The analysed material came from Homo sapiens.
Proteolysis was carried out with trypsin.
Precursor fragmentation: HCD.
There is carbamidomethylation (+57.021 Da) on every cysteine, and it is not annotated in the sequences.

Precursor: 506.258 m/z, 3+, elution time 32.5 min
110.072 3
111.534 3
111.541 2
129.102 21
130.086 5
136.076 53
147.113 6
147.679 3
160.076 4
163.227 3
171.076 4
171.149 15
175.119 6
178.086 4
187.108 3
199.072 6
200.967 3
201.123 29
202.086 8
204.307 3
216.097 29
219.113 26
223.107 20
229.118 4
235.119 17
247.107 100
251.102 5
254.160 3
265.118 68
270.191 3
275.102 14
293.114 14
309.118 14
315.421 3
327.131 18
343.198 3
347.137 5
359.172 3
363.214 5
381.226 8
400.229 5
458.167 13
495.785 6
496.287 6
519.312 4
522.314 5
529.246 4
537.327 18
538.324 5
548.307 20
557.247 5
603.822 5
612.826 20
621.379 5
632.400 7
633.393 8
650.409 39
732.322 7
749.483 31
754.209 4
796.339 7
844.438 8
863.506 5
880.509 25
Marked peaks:
  147.11 y1+ +K
  381.23 y3+ +PH
  537.33 y4+ +R
  650.41 y5+ +I
  749.48 y6+ +V
  880.51 y7+ +M
  548.31 y9++ +SQ
  612.83 y10++ +E
  293.11 b2+ +(ac)-SY
  129.10 y1-H2O+
  130.09 y1-NH3+
  363.21 y3-H2O+
  519.31 y4-H2O+
  633.39 y5-NH3+
  863.51 y7-NH3+
  496.29 y8-NH3++
  603.82 y10-H2O++
  275.10 b2-H2O+
  265.12 a2+
  216.10 internal SQ
  235.12 internal PH
  254.16 internal RP
  270.19 internal IR
  347.14 internal SQM
  110.07 imm H
  136.08 imm Y
Leading candidate: (ac)-SYESQMVIRPHK
How sure: 99%
Alternatives: -
PTMs: acetylation on the N-terminus
Molecular formula: C66H105N19O20S
Share of listed intensity explained: 54%
Backbone bonds with an ion: 8 of 11
Taxon: Homo sapiens
Measured neutral mass: 1515.752 Da
Residues the ladder does not order: S1-Y2, S4-Q5, P10-H11